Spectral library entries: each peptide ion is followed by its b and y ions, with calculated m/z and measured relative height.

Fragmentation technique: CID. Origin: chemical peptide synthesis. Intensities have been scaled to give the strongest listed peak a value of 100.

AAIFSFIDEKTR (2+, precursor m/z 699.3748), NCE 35
256.166 13 b(3)+
276.167 9 y(2)+
381.211 2 y(6)++
403.234 6 b(4)+
404.262 22 y(3)+
454.745 6 y(7)++
490.266 7 b(5)+
498.261 21 y(8)++
533.304 48 y(4)+
571.796 63 y(9)++
628.338 86 y(10)++
637.334 11 b(6)+
648.331 60 y(5)+
663.856 12 y(11)++
750.419 7 b(7)+
761.415 61 y(6)+
865.445 8 b(8)+
908.484 60 y(7)+
994.488 7 b(9)+
995.516 100 y(8)+
1122.583 3 b(10)+
1142.584 52 y(9)+
1223.631 4 b(11)+
1255.668 4 y(10)+

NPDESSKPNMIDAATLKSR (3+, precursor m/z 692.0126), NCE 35
212.103 4 b(2)+
262.151 6 y(2)+
302.692 4 y(5)++
327.130 2 b(3)+
338.211 4 y(6)++
373.730 19 y(7)++
390.246 13 y(3)+
431.243 9 y(8)++
456.173 13 b(4)+
487.785 8 y(9)++
503.330 17 y(4)+
543.205 8 b(5)+
550.737 6 b(10)++
553.305 2 y(10)++
604.378 34 y(5)+
607.280 6 b(11)++
610.327 6 y(11)++
630.237 6 b(6)+
658.853 98 y(12)++
664.793 15 b(12)++
675.415 30 y(6)+
700.312 4 b(13)++
722.901 23 y(13)++
735.830 4 b(14)++
746.452 28 y(7)+
758.332 9 b(7)+
766.417 28 y(14)++
786.354 6 b(15)++
809.933 77 y(15)++
861.479 60 y(8)+
874.454 100 y(16)++
906.943 2 b(17)++
931.967 55 y(17)++
950.459 4 b(18)++
974.563 11 y(9)+
980.494 4 y(18)++
1100.468 6 b(10)+
1105.603 2 y(10)+
1213.552 4 b(11)+
1316.699 8 y(12)+
1328.579 4 b(12)+

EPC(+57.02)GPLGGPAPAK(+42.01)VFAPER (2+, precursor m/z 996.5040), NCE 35
401.214 31 y(3)+
472.251 20 y(4)+
564.314 1 y(10)++
612.840 1 y(11)++
619.320 35 y(5)+
637.814 2 b(13)++
641.351 1 y(12)++
654.292 2 b(6)+
669.862 3 y(13)++
711.313 5 b(7)+
718.388 26 y(6)+
768.334 7 b(8)+
774.930 10 y(15)++
803.441 10 y(16)++
865.387 1 b(9)+
883.456 18 y(17)++
888.494 12 y(7)+
931.983 7 y(18)++
936.424 8 b(10)+
959.531 5 y(8)+
1056.584 79 y(9)+
1104.514 2 b(12)+
1127.621 3 y(10)+
1224.674 62 y(11)+
1274.620 4 b(13)+
1281.695 47 y(12)+
1338.716 100 y(13)+
1373.688 7 b(14)+
1451.801 2 y(14)+
1520.757 6 b(15)+
1548.853 4 y(15)+
1591.794 11 b(16)+
1605.875 3 y(16)+
1817.889 2 b(18)+

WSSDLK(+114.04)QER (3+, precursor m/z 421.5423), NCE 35
175.119 12 y(1)+
216.614 6 y(3)++
274.119 12 b(2)+
304.162 31 y(2)+
337.683 57 y(4)++
361.151 3 b(3)+
394.225 86 y(5)++
416.203 39 b(6)++
432.220 100 y(3)+
451.738 9 y(6)++
476.178 16 b(4)+
480.233 3 b(7)++
495.254 68 y(7)++
538.770 99 y(8)++
544.754 8 b(8)++
589.262 15 b(5)+
674.358 3 y(4)+

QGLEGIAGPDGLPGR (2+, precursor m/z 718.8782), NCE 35
299.171 4 b(3)+
329.193 48 y(3)+
428.214 6 b(4)+
442.277 5 y(4)+
499.299 23 y(5)+
569.796 5 y(12)++
598.320 13 b(6)+
614.326 2 y(6)+
626.338 5 y(13)++
654.849 2 y(14)++
669.357 17 b(7)+
711.378 32 y(7)+
768.400 95 y(8)+
839.437 100 y(9)+
938.458 12 b(10)+
952.521 7 y(10)+
995.479 2 b(11)+
1009.543 29 y(11)+
1108.563 35 b(12)+
1138.585 12 y(12)+
1251.669 1 y(13)+

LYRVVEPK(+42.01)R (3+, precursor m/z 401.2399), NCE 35
175.119 6 y(1)+
221.642 31 y(3)++
266.666 4 b(4)++
277.155 10 b(2)+
286.164 2 y(4)++
316.200 17 b(5)++
335.698 2 y(5)++
345.224 5 y(2)+
380.721 61 b(6)++
385.232 2 y(6)++
429.248 1 b(7)++
433.256 2 b(3)+
442.277 100 y(3)+
463.283 33 y(7)++
532.324 6 b(4)+
544.814 47 y(8)++
571.320 26 y(4)+
631.393 11 b(5)+
670.388 2 y(5)+
760.435 12 b(6)+